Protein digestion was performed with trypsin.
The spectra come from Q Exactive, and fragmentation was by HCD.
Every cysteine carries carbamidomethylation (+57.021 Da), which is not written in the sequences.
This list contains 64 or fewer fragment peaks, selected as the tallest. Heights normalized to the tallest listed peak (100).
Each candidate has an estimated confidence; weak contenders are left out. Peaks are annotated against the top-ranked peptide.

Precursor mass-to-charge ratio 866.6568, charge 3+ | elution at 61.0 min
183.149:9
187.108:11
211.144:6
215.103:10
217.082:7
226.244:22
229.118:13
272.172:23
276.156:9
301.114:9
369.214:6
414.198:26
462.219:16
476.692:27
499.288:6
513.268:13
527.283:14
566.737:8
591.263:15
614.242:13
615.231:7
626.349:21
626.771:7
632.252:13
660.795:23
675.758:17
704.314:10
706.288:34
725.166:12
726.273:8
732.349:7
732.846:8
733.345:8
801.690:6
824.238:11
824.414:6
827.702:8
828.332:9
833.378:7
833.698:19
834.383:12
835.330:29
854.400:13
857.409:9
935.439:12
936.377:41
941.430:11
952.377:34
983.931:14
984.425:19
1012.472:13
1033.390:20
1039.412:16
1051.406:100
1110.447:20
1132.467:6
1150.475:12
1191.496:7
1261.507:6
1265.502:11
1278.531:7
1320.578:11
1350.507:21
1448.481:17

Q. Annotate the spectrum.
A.
- 187.11: internal DV-CO
- 215.10: internal DV
- 217.08: internal DT
- 229.12: b2
- 276.16: y2
- 301.11: internal DGQ
- 414.20: b4
- 462.22: y4
- 499.29: a5
- 527.28: b5
- 566.74: y10-H2O++
- 591.26: y5
- 626.35: b6
- 706.29: y6
- 824.41: b8-H3PO4
- 835.33: y7
- 936.38: y8
- 1033.39: y9-H2O
- 1051.41: y9
- 1132.47: y10-H2O
- 1150.48: y10
- 1265.50: y11
- 1350.51: b12-H3PO4
- 1448.48: b12

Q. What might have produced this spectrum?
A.
* IDGQIVT(+79.97)DS(+79.97)DEDVDTEDEGEEK (0.99)